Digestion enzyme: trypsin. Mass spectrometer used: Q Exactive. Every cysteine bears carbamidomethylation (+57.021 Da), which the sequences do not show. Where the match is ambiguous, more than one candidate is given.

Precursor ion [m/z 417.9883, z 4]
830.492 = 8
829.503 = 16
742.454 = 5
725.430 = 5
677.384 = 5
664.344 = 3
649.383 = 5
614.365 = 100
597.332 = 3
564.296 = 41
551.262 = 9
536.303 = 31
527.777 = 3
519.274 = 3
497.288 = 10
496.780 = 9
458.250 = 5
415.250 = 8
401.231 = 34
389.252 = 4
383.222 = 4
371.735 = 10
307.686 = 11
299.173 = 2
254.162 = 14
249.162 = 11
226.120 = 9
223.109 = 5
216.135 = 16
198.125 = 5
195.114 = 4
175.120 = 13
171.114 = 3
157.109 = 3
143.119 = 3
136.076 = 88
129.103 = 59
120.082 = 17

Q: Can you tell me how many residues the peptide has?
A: The peptide is 13 residues long.

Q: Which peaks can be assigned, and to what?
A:
m/z 175.120: y(1) +R
m/z 389.252: y(3) +IT
m/z 614.365: y(5) +PQ
m/z 307.686: y(5) 2+
m/z 742.454: y(6) +K
m/z 371.735: y(6) 2+
m/z 415.250: y(7) 2+ +S
m/z 496.780: y(8) 2+ +Y
m/z 254.162: b(2) +RP
m/z 401.231: b(3) +F
m/z 564.296: b(4) +Y
m/z 677.384: b(5) +L
m/z 157.109: y(1)-H2O
m/z 597.332: y(5)-NH3
m/z 299.173: y(5)-NH3 2+
m/z 725.430: y(6)-NH3
m/z 383.222: b(3)-H2O
m/z 536.303: a(4)
m/z 649.383: a(5)
m/z 198.125: int. PQ-CO
m/z 216.135: int. SK
m/z 226.120: int. PQ
m/z 120.082: Imm-F
m/z 136.076: Imm-Y

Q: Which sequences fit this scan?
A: RPFYLYSKPQITR (prob. 0.99)